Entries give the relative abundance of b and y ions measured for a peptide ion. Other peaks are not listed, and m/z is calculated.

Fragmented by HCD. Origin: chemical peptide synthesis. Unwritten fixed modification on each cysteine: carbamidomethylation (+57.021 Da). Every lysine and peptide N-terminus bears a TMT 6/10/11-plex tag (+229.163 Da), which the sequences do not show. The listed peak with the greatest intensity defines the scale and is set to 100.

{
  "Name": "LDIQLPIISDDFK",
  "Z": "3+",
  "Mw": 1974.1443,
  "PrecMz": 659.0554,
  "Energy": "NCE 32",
  "Mz": [343.254, 376.276, 458.281, 523.344, 571.365, 582.329, 638.371, 699.424, 753.398, 812.508, 840.430, 909.561, 953.514, 1022.645, 1066.598, 1135.729, 1163.651],
  "rel_int": [2, 31, 10, 38, 15, 12, 29, 72, 28, 100, 71, 3, 33, 36, 6, 3, 14],
  "ion": ["b1", "y1", "b2", "y2", "b3", "y8(2+)", "y3", "b4", "y4", "b5", "y5", "b6", "y6", "b7", "y7", "b8", "y8"]
}

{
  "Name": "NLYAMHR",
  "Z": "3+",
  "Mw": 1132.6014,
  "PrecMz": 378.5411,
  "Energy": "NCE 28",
  "Mz": [156.593, 175.119, 222.113, 257.631, 312.178, 339.163, 344.213, 443.218, 457.297, 514.255, 620.361, 677.319, 691.398, 822.438],
  "rel_int": [5, 20, 7, 5, 23, 2, 56, 37, 100, 70, 22, 8, 11, 2],
  "ion": ["y2(2+)", "y1", "y3(2+)", "y4(2+)", "y2", "y5(2+)", "b1", "y3", "b2", "y4", "b3", "y5", "b4", "b5"]
}

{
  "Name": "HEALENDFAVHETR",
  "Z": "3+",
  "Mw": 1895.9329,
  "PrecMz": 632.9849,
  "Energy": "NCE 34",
  "Mz": [175.119, 248.639, 271.638, 276.167, 284.158, 321.172, 340.700, 356.690, 367.229, 405.209, 430.225, 462.243, 496.272, 519.756, 542.268, 567.309, 593.291, 628.809, 641.337, 680.393, 712.374, 809.435, 859.442, 923.478, 974.469, 1038.505, 1088.512, 1217.555, 1355.679],
  "rel_int": [25, 19, 40, 38, 39, 16, 15, 6, 21, 47, 12, 19, 24, 100, 75, 62, 18, 7, 58, 43, 59, 22, 32, 6, 16, 31, 18, 8, 6],
  "ion": ["y1", "b2(2+)", "y4(2+)", "y2", "b3(2+)", "y5(2+)", "b4(2+)", "y6(2+)", "b1", "y3", "y7(2+)", "b6(2+)", "b2", "b7(2+)", "y4", "b3", "b8(2+)", "b9(2+)", "y5", "b4", "y6", "b5", "y7", "b6", "y8", "b7", "y9", "y10", "b10"]
}

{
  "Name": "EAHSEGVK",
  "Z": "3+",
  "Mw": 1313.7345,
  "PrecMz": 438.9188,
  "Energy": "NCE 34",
  "Mz": [284.158, 327.674, 359.213, 376.276, 392.195, 420.706, 430.250, 470.240, 475.344, 532.366, 567.309, 654.341, 661.408, 748.440],
  "rel_int": [89, 57, 18, 100, 23, 35, 70, 6, 46, 97, 35, 4, 33, 30],
  "ion": ["b3(2+)", "b4(2+)", "b1", "y1", "b5(2+)", "b6(2+)", "b2", "b7(2+)", "y2", "y3", "b3", "b4", "y4", "y5"]
}

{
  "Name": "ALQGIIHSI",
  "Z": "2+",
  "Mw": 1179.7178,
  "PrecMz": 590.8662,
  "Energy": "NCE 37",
  "Mz": [110.071, 132.102, 219.134, 301.207, 356.193, 414.291, 469.277, 481.803, 525.319, 542.350, 599.371, 712.456, 825.540],
  "rel_int": [100, 15, 5, 8, 26, 10, 2, 15, 11, 12, 62, 95, 61],
  "ion": ["Imm-H", "y1", "y2", "b1", "y3", "b2", "y4", "b7(2+)", "b8(2+)", "b3", "b4", "b5", "b6"]
}

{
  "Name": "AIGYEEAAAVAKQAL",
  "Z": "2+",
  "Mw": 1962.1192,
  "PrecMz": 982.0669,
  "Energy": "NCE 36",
  "Mz": [301.207, 414.291, 471.313, 634.376, 688.456, 759.493, 763.419, 816.972, 858.561, 881.001, 892.461, 916.520, 929.598, 963.498, 1000.635, 1034.536, 1071.672, 1105.573, 1200.715, 1204.641, 1275.678, 1329.758, 1492.821, 1549.842, 1662.926],
  "rel_int": [100, 52, 36, 20, 27, 36, 26, 26, 15, 25, 27, 12, 16, 23, 12, 25, 10, 27, 7, 16, 9, 6, 3, 8, 2],
  "ion": ["b1", "b2", "b3", "b4", "y4", "y5", "b5", "b12(2+)", "y6", "b13(2+)", "b6", "b14(2+)", "y7", "b7", "y8", "b8", "y9", "b9", "y10", "b10", "b11", "y11", "y12", "y13", "y14"]
}

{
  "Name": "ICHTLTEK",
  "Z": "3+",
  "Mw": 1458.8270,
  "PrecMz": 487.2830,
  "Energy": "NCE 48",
  "Mz": [320.676, 343.254, 371.199, 376.276, 503.285, 505.318, 606.366, 640.344, 719.450, 820.498],
  "rel_int": [13, 94, 9, 62, 100, 29, 27, 8, 8, 4],
  "ion": ["b3(2+)", "b1", "b4(2+)", "y1", "b2", "y2", "y3", "b3", "y4", "y5"]
}

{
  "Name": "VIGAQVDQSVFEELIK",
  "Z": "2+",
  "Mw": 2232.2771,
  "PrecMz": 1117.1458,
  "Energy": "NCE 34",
  "Mz": [329.239, 376.276, 442.323, 489.360, 499.344, 570.381, 602.444, 698.440, 731.486, 797.508, 860.529, 912.535, 953.030, 1007.597, 1040.594, 1106.666, 1127.626, 1193.698, 1226.694, 1321.756, 1373.763, 1436.783, 1502.805, 1535.852, 1631.848, 1663.910, 1744.932, 1791.969, 1858.016, 1905.053],
  "rel_int": [93, 100, 59, 39, 33, 39, 41, 52, 31, 32, 18, 62, 3, 35, 20, 11, 18, 22, 19, 35, 8, 21, 9, 9, 10, 7, 7, 9, 2, 4],
  "ion": ["b1", "y1", "b2", "y2", "b3", "b4", "y3", "b5", "y4", "b6", "y5", "b7", "y15(2+)", "y6", "b8", "y7", "b9", "y8", "b10", "y9", "b11", "y10", "b12", "y11", "b13", "y12", "b14", "y14", "b15", "y15"]
}

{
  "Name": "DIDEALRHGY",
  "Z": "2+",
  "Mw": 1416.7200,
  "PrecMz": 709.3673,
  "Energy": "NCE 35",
  "Mz": [182.081, 345.197, 376.162, 458.281, 521.790, 573.308, 618.830, 702.351, 716.384, 773.388, 845.426, 886.472, 960.453, 1073.537],
  "rel_int": [31, 100, 52, 15, 40, 96, 21, 24, 25, 54, 57, 19, 19, 44],
  "ion": ["y1", "b1", "y3", "b2", "b7(2+)", "b3", "b9(2+)", "b4", "y6", "b5", "y7", "b6", "y8", "y9"]
}

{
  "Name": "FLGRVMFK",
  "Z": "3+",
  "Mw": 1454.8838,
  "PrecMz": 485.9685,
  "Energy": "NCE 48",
  "Mz": [262.176, 352.226, 376.276, 377.239, 401.760, 467.281, 483.791, 490.323, 523.344, 540.333, 547.344, 654.385, 703.445, 753.453],
  "rel_int": [2, 29, 80, 100, 3, 5, 5, 44, 65, 4, 31, 33, 1, 11],
  "ion": ["y2(2+)", "b4(2+)", "y1", "b1", "b5(2+)", "b6(2+)", "y6(2+)", "b2", "y2", "y7(2+)", "b3", "y3", "b4", "y4"]
}

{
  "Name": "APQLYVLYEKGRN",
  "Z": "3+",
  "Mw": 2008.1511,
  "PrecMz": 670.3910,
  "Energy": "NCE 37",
  "Mz": [301.207, 346.183, 352.224, 398.260, 498.277, 526.319, 554.819, 604.353, 639.403, 685.885, 703.441, 742.427, 802.466, 806.456, 832.484, 854.983, 861.006, 901.534, 995.547, 1014.619, 1108.631, 1207.700, 1306.724, 1370.763],
  "rel_int": [100, 8, 11, 4, 4, 51, 10, 9, 66, 11, 13, 9, 40, 8, 16, 81, 6, 26, 20, 10, 21, 10, 5, 8],
  "ion": ["b1", "y3", "y4(2+)", "b2", "y6(2+)", "b3", "y7(2+)", "y8(2+)", "b4", "y9(2+)", "y4", "y10(2+)", "b5", "y11(2+)", "y5", "y12(2+)", "b11(2+)", "b6", "y6", "b7", "y7", "y8", "b9", "y9"]
}

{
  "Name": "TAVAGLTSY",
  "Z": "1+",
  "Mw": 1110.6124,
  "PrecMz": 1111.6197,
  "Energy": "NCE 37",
  "Mz": [182.081, 269.113, 331.218, 402.255, 501.323, 572.361, 629.382, 742.466, 843.514, 930.546],
  "rel_int": [1, 2, 38, 100, 76, 49, 75, 22, 8, 2],
  "ion": ["y1", "y2", "b1", "b2", "b3", "b4", "b5", "b6", "b7", "b8"]
}